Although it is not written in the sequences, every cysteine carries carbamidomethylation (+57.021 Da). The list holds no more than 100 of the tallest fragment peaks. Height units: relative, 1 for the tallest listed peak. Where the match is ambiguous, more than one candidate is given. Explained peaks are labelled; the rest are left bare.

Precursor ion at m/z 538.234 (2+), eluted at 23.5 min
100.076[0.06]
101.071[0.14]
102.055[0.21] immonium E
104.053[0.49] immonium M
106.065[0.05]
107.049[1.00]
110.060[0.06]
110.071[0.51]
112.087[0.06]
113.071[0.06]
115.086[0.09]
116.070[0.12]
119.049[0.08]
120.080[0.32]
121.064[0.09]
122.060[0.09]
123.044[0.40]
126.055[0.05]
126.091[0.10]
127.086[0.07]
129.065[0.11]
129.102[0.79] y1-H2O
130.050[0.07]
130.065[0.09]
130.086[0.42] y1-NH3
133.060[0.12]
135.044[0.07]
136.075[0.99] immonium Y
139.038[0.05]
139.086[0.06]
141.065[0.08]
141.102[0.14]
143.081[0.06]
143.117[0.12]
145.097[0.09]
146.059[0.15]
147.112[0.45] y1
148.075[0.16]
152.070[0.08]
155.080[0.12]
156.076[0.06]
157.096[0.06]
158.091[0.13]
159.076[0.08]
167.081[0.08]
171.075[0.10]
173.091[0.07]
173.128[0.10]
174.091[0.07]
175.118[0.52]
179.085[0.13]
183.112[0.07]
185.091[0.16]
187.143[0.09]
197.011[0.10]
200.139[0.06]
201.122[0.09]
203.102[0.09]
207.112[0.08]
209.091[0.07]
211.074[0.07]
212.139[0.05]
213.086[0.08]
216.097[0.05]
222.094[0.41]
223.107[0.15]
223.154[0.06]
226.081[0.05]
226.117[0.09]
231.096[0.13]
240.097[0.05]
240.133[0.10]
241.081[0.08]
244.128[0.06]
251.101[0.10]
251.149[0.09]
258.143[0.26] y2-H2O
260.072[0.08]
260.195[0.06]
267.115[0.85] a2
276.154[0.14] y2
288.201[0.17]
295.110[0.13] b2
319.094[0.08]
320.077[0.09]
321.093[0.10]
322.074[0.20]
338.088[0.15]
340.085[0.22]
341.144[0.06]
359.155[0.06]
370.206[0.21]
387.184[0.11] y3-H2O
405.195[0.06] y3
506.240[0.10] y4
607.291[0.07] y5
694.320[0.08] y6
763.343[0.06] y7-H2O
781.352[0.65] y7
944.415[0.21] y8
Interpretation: MYSSTTEEK - confident, 99%
Modified residues: none
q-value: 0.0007
Protein: Uncharacterized protein (Bma-gei-15, A0A7I4KIW4)
Protein's organism: Brugia malayi
Neutral mass: 1074.453 Da
Residues the ladder does not order: none

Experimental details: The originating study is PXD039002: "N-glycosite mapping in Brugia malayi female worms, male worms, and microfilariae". The sample was sourced from Brugia malayi. Recorded for this sample: material: microfilariae; time: microfilariae; treatment: PNGase F deglycosylation in 18O water; extract: total tryptic peptides (no enrichment). The sample was digested using trypsin. Recorded with HCD fragmentation (instrument: Q Exactive).